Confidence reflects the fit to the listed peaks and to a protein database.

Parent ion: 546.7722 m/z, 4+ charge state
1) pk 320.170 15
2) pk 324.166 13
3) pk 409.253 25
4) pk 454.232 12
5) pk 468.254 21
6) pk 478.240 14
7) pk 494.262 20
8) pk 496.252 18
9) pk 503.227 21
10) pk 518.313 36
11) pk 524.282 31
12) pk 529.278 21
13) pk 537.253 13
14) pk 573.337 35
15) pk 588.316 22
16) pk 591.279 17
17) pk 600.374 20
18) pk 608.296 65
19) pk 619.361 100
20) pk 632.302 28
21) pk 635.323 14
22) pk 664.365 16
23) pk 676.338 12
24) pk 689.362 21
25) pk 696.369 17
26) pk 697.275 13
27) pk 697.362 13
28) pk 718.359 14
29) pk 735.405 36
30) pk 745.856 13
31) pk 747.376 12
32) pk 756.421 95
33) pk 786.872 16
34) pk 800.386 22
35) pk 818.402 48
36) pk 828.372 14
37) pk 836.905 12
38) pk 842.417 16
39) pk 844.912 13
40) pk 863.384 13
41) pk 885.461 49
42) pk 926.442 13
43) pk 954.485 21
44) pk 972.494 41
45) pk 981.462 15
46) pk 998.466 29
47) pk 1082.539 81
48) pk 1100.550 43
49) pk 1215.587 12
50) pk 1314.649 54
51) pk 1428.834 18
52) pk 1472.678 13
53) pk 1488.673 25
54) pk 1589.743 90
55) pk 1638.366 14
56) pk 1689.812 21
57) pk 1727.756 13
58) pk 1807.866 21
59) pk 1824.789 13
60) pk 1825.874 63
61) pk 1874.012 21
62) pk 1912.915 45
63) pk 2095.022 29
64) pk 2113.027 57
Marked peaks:
| m/z | ion |
|---|---|
| 518.313 | y4 |
| 619.361 | y5 +T |
| 756.421 | y6 +H |
| 885.461 | y7 +E |
| 972.494 | y8 +S |
| 1100.550 | y9 +Q |
| 1215.587 | y10 +D |
| 608.296 | y10(2+) |
| 1314.649 | y11 +V |
| 1589.743 | y13 +TC[Propionamide] |
| 844.912 | y14(2+) +V |
| 1825.874 | y15 +H |
| 1912.915 | y16 +S |
| 2113.027 | y18 +SI |
| 496.252 | b5 |
| 696.369 | b7 +VT |
| 954.485 | y8-H2O |
| 1082.539 | y9-H2O |
| 1807.866 | y15-H2O |
| 2095.022 | y18-H2O |
| 478.240 | b5-H2O |
| 468.254 | a5 |
| 324.166 | int. SHV |
Proposed peptide: ASISHVTC[Propionamide]VDQSEHTMVLR
Estimated probability: 99%
Modifications: propionamide on C8
Calculated monoisotopic mass: 2183.0463 Da
Bond coverage: 14 of 18
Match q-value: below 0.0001
Protein: Phospholipid transfer protein C2CD2L (C2CD2L, O14523)
Order not shown by the fragments: S2-I3, M16-R19

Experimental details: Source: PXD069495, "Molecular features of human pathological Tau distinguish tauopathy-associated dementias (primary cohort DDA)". The sample was prepared from Homo sapiens. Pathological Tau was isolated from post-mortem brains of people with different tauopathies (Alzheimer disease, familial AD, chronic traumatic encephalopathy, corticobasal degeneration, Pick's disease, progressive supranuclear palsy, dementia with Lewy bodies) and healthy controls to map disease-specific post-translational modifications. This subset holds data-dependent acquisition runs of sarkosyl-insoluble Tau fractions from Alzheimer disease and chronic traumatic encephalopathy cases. Sample details: material: cerebral cortex; clinical group: chronic traumatic encephalopathy; extract: sarkosyl-insoluble fraction. Digestion: trypsin. Data acquired on timsTOF Pro.